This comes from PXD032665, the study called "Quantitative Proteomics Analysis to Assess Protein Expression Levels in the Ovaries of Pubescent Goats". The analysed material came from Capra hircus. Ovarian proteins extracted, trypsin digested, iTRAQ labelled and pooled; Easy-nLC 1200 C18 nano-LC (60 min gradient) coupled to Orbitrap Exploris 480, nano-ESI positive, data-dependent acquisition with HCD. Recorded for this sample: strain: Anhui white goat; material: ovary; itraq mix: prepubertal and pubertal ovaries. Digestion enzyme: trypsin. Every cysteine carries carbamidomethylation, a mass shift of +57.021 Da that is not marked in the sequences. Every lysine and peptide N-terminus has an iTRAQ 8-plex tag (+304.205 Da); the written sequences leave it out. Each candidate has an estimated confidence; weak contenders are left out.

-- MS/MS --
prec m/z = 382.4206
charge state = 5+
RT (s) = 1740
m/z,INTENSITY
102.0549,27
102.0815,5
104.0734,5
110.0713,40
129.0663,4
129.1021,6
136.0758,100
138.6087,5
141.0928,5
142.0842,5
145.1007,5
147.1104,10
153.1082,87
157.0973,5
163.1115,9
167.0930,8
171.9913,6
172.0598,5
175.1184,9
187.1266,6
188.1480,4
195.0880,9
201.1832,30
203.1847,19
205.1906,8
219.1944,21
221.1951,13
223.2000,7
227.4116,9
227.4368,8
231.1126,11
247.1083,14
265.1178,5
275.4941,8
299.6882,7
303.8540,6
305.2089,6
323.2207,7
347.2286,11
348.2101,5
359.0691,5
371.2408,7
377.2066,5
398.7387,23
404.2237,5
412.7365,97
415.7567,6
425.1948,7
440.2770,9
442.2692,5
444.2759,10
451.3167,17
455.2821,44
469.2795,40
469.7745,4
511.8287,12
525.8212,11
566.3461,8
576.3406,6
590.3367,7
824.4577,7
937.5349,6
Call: HRPELIEYDK
Confidence: 99%
Formula: C72[13C]14H138N22[15N]2O24
Error: -3.1 ppm
Cleavages seen: 9 of 9
Measured neutral mass: 1907.067 Da
Fragment annotation:
136.0758  imm. Y
412.7365  b(4)++
469.2795  b(5)++
110.0713  imm. H
102.0549  imm. E
451.3167  y(1)
525.8212  b(6)++
275.4941  b(4)+++
566.3461  y(2)
824.4577  b(4)
299.6882  b(2)++
590.3367  b(7)++
937.5349  b(5)
305.2089  tag ion
348.2101  b(3)++
442.2692  b(1)
404.2237  b(4)-NH3++